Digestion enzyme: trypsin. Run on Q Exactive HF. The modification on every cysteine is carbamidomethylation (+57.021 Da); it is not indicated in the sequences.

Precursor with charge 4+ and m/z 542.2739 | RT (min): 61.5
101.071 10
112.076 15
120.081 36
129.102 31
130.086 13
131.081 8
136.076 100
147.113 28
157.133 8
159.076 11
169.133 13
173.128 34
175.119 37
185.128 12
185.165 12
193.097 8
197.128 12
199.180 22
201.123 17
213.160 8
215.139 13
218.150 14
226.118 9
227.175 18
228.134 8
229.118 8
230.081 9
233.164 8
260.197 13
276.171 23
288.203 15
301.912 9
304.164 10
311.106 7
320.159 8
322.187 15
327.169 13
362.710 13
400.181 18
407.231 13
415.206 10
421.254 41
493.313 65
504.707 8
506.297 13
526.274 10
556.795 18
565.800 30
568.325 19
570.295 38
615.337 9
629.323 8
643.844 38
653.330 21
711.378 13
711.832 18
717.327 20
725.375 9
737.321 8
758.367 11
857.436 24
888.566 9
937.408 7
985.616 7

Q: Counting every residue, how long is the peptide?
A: A total of 18 residues.

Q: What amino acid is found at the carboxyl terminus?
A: It is lysine (K).

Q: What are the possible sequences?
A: TGNKFERPVTVGYM[Oxidation]YM[Oxidation]LK (prob. 99%)

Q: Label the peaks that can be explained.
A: 120.081 F immonium, 129.102 y1-H2O, 130.086 y1-NH3, 131.081 a2, 136.076 Y immonium, 147.113 y1, 159.076 b2, 260.197 y2, 320.159 int(VGY), 407.231 y3, 506.297 y4-CH4SO, 526.274 precursor-CH4SO^4, 556.795 b10-H2O^2, 565.800 b10^2, 570.295 y4, 615.337 b11^2, 643.844 b12^2, 653.330 y5-CH4SO, 717.327 y5, 725.375 b13^2, 937.408 y7

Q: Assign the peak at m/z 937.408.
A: At m/z 937.408: y7, corresponding to the last 7 residues (GYMYMLK), charge 1+.

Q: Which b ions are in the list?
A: b2, b10, b11, b12 and b13.